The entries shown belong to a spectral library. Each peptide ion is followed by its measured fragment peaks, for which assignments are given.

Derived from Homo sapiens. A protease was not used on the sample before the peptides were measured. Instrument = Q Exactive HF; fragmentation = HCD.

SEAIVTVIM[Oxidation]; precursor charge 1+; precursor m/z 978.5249
70.066 (76)
72.082 (102) immonium V
84.082 (60)
86.097 (199) immonium L/I
129.103 (84)
157.134 (60) internal AI-CO
166.054 (467) y1
173.129 (48) internal VT-CO
183.114 (49) internal VT-H2O
185.129 (92) internal AI
187.108 (54)
201.088 (46) internal EA
201.124 (276) internal VT
213.160 (61) internal IV
214.211 (54)
214.224 (68)
215.140 (47) y2-CH4SO
217.083 (151) b2
270.109 (52)
279.138 (1000) y2
282.182 (163) internal VTV-H2O
284.198 (81) internal AIV
288.120 (895) b3
296.198 (113)
300.192 (90) internal VTV
314.208 (134) y3-CH4SO
316.151 (45)
342.168 (46)
367.235 (165)
371.157 (97)
373.210 (282) a4
378.207 (109) y3
381.178 (49)
383.194 (131) b4-H2O
385.245 (46) internal AIVT
385.282 (47)
387.189 (213)
389.168 (46)
395.266 (60)
399.188 (94)
401.205 (683) b4
413.277 (61) internal IVTV
452.216 (75)
455.251 (73)
466.303 (93)
470.227 (590)
472.278 (109) a5
479.255 (194) y4
482.263 (134) b5-H2O
484.242 (152)
488.237 (104)
496.277 (49)
500.273 (303) b5
502.251 (74)
551.284 (46)
565.300 (217)
569.295 (126)
578.323 (53) y5
583.311 (875) b6-H2O
601.322 (242) b6
664.371 (79)
682.380 (221) b7-H2O
696.393 (49)
700.389 (56) b7
Probability correct: 0.99

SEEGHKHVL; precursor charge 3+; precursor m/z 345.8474
72.082 (830) immonium V
74.061 (64)
84.045 (185) immonium E-H2O
84.082 (511) immonium K-NH3
86.097 (1000) immonium L/I
98.985 (214)
102.056 (304) immonium E
104.071 (116)
110.072 (530) immonium H
120.081 (87)
122.082 (98)
126.056 (224)
129.103 (610)
130.051 (65)
132.103 (406) y1
134.045 (172)
136.076 (67)
141.066 (177)
154.051 (222)
154.087 (317)
159.077 (254)
171.077 (270)
171.113 (74)
172.098 (174)
174.993 (319)
176.119 (428)
176.990 (130)
187.072 (134)
189.088 (644) a2
197.129 (194)
205.643 (106)
217.083 (215) b2
231.098 (64)
231.125 (132)
231.171 (160) y2
237.135 (76)
240.135 (87)
242.661 (74)
251.001 (77)
252.998 (177)
262.141 (160)
266.162 (93)
277.137 (73)
288.192 (64)
317.196 (69) y5 2+
321.678 (285)
329.006 (64)
330.683 (134)
335.676 (150)
341.657 (135)
350.663 (74)
368.230 (64) y3
386.200 (329)
395.205 (86)
400.196 (157)
401.224 (226) y7-H2O 2+
409.204 (99)
410.228 (113) y7 2+
452.228 (77) internal EGHK
465.745 (221) y8-H2O 2+
474.750 (79) y8 2+
504.267 (88)
571.276 (104)
682.307 (93)
Probability correct: 0.99

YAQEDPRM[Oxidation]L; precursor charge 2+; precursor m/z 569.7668
84.045 (223) immonium E-H2O
84.082 (741)
86.097 (354) immonium L/I
87.056 (36)
88.040 (39) immonium D
89.072 (34)
91.055 (37)
101.072 (369) immonium Q
101.108 (34)
102.056 (66) immonium E
105.067 (97)
106.051 (55)
110.072 (233)
112.088 (39) immonium R-NH3
120.081 (157)
129.066 (35)
129.103 (1000)
132.102 (53) y1
136.076 (987) immonium Y
157.134 (76)
175.087 (100)
181.062 (40)
183.077 (47)
183.150 (53)
185.129 (35)
186.124 (32)
191.118 (34)
200.104 (99) internal AQ
207.114 (545) a2
213.682 (50)
216.099 (84)
226.155 (37)
235.109 (201) b2
240.135 (90)
241.083 (77)
258.110 (60) internal QE
266.650 (55) y4 2+
318.109 (32)
355.126 (79) internal QED-H2O
356.109 (44)
363.169 (59) b3
373.137 (33) internal QED
398.643 (33)
401.198 (33) internal PRM[Oxidation]
411.711 (80)
419.209 (33)
441.189 (32)
443.710 (189) y7-H2O 2+
468.295 (518) y4-CH4SO
490.726 (50)
518.277 (35)
526.242 (37)
532.293 (919) y4
541.312 (42)
605.308 (38)
647.321 (54) y5
656.337 (35)
712.364 (38) y6-CH4SO
720.338 (36)
776.363 (103) y6
840.423 (78) y7-CH4SO
858.415 (51)
904.424 (94) y7
975.460 (55) y8
Probability correct: 0.99

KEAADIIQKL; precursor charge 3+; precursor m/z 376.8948
84.045 (40) immonium E-H2O
84.082 (184) immonium K-NH3
86.097 (1000) immonium L/I
88.040 (46) immonium D
101.072 (24) immonium Q
101.108 (11) a1
102.056 (25) immonium E
110.072 (23)
120.081 (85)
128.082 (11)
129.103 (245)
131.118 (19)
132.102 (34) y1
136.076 (29)
142.111 (38)
147.113 (11)
155.118 (19)
160.134 (16)
165.049 (27)
170.106 (12)
173.129 (56)
183.113 (13)
191.119 (12)
197.129 (10)
197.166 (10)
199.108 (21)
199.181 (18)
201.124 (25)
222.124 (22)
225.124 (15)
239.151 (104)
240.135 (142) b2-H2O
242.151 (63) internal IQ
243.171 (14) y2-NH3
251.174 (32) y4 2+
256.076 (20)
257.162 (14) internal QK
258.110 (15) internal AAD
258.146 (41) b2
260.198 (134) y2
269.092 (12)
287.220 (27)
291.667 (19)
311.706 (17)
329.183 (26) b3
335.109 (13)
353.219 (14)
359.144 (13)
362.752 (16)
370.246 (99) y3-H2O
371.229 (103) y3-NH3
387.153 (12) internal EAAD
388.257 (59) y3
400.220 (41) b4
497.237 (32) b5-H2O
498.217 (11) b5-NH3
501.341 (54) y4
515.248 (169) b5
600.337 (23) a6
610.320 (13) b6-H2O
628.332 (68) b6
Probability correct: 0.99

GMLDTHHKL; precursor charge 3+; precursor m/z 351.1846
84.045 (30)
84.082 (62) immonium K-NH3
86.097 (1000) immonium L/I
102.056 (90)
104.054 (52) immonium M
110.072 (89) immonium H
113.072 (533)
120.081 (132)
127.051 (46)
129.103 (101)
132.102 (35) y1
136.076 (19)
141.066 (19)
145.061 (26)
161.075 (169) a2
166.062 (20)
166.087 (63)
171.113 (26)
173.056 (27)
183.114 (21)
189.070 (42) b2
201.124 (36) internal LD-CO
217.138 (22)
223.120 (16)
229.119 (39) internal LD
231.114 (22)
235.120 (63)
237.117 (19)
239.115 (65) internal TH
252.638 (20)
260.198 (28) y2
266.162 (50) internal HK
267.662 (16) y4 2+
275.126 (21) internal HH
277.119 (77)
286.140 (37)
287.641 (28)
301.639 (77)
310.153 (17)
310.643 (41)
314.137 (16)
318.186 (60) y5 2+
335.652 (55)
366.694 (37) y6-H2O 2+
368.158 (20)
368.922 (19)
375.173 (57)
375.699 (69) y6 2+
384.178 (221)
387.663 (20)
397.257 (45) y3
423.236 (19) y7-H2O 2+
432.190 (27)
432.242 (79) y7 2+
470.202 (18)
473.227 (30)
491.202 (17) internal DTHH
533.240 (29)
602.269 (20)
620.281 (16)
635.364 (17) y5
670.296 (29)
750.392 (37) y6
767.351 (15)
Probability correct: 0.99